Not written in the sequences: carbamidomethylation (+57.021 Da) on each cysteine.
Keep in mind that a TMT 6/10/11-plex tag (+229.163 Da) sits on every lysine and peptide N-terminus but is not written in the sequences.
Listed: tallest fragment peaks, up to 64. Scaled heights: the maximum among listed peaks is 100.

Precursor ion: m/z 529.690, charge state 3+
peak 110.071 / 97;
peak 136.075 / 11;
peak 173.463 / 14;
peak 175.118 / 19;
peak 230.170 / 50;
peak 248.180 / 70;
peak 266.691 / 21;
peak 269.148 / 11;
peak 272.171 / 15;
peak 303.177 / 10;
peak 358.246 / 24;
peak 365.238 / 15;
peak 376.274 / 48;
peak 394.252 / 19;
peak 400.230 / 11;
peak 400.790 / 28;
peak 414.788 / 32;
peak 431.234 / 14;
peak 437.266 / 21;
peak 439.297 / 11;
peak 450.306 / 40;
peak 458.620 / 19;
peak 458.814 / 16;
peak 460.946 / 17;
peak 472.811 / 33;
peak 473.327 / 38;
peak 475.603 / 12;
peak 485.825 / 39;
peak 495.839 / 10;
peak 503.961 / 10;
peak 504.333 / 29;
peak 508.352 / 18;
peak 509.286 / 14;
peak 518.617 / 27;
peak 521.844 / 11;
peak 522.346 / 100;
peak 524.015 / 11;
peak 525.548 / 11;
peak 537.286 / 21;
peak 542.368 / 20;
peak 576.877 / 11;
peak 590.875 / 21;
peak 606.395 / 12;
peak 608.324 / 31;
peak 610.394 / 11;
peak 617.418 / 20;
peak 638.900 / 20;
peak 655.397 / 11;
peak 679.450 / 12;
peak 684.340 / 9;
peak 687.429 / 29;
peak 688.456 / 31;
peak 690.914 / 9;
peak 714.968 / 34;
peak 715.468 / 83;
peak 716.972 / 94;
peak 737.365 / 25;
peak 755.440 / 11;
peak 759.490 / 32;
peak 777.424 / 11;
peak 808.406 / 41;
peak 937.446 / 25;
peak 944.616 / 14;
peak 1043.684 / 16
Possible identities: {"KQIAALQK": "secure"}
Modifications: only the fixed ones
Monoisotopic mass: 1586.0488 Da
Intensity explained: 24%
Bonds covered: 6 of 7
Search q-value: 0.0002
Protein match: Putative cytoplasm protein (CTHT_0005640, G0RY70)
Location: 35-42
Species: Chaetomium thermophilum
Neutral mass: 1586.048 Da
Peak identities: {"y1": 376.27, "y2": 504.33, "y3": 617.42, "y4": 688.46, "y5": 759.49, "b2^2+": 358.25, "b3^2+": 414.79, "b4^2+": 450.31, "b5^2+": 485.83, "b6^2+": 542.37, "b7^2+": 606.40, "precursor-17^3+": 524.02, "cleaved tag": 230.17}

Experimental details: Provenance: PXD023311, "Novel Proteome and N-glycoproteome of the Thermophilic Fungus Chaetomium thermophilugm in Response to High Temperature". Sample from Thermochaetoides thermophila. Proteolytic enzyme: trypsin. Data were collected with HCD fragmentation on Q Exactive Plus.